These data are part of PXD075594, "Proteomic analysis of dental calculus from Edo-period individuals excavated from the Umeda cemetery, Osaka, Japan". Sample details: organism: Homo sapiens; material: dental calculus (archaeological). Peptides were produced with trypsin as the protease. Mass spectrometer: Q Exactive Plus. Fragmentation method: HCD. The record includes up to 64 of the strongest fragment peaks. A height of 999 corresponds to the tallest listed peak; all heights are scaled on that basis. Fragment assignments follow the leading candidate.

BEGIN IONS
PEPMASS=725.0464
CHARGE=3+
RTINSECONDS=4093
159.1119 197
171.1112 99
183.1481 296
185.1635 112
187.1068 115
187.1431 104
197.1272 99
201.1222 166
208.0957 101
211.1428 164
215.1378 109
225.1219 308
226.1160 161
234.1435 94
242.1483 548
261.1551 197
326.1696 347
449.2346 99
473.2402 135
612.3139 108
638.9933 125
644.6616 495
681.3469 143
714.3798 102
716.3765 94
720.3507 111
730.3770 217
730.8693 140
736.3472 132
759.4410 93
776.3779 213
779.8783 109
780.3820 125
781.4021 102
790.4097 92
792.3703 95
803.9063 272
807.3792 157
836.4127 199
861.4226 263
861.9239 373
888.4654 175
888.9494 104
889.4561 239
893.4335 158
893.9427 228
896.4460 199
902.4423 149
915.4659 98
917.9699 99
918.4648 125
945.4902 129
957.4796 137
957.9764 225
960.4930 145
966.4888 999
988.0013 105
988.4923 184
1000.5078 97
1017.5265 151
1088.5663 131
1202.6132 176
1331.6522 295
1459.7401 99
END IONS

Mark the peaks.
{"y17(2+)": 966.4888, "b2": 242.1483, "y17(3+)": 644.6616, "y15(2+) M+1": 861.9239, "int. PLD": 326.1696, "b2-NH3": 225.1219, "y12": 1331.6522, "y14(2+)": 803.9063, "y15(2+)": 861.4226, "y17-NH3(2+)": 957.9764, "y13(2+)": 730.3770, "y2": 261.1551, "y11": 1202.6132, "y9": 1017.5265, "y17-H2O(2+)": 957.4796, "int. PLDF": 473.2402, "y10": 1088.5663, "y16(2+) M+1": 918.4648, "y16(3+)": 612.3139, "b6": 714.3798, "y13": 1459.7401, "y16(2+)": 917.9699, "y9-NH3": 1000.5078, "y7": 759.4410}

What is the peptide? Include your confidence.
#1 LQPLDFKENAEQ[Deamidated]SRAAINK: 0.95